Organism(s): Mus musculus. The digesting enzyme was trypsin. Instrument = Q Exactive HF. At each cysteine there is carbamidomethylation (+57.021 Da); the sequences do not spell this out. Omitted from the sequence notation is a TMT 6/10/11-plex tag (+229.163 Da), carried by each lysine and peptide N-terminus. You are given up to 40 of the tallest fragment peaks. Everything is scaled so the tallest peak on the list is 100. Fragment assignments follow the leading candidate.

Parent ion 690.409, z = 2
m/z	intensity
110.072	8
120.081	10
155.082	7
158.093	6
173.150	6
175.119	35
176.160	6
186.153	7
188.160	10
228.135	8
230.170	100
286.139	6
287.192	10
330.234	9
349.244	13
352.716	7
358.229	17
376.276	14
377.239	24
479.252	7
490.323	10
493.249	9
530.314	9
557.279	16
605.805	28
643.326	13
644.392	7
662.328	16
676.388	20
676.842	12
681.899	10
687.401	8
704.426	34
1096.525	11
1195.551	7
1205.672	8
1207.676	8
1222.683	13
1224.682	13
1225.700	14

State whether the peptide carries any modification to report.
No.

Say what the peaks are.
| m/z | ion |
|---|---|
| 230.170 | whole tag |
| 175.119 | y1 |
| 704.426 | y4 |
| 377.239 | b1 |
| 676.388 | b4 |
| 349.244 | a1 |
| 490.323 | b2 |
| 681.899 | p-NH3++ |
| 120.081 | F immonium |
| 530.314 | int. DGK |
| 687.401 | y4-NH3 |
| 352.716 | y4++ |
| 158.093 | y1-NH3 |

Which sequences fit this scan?
FIADGKDR [99%]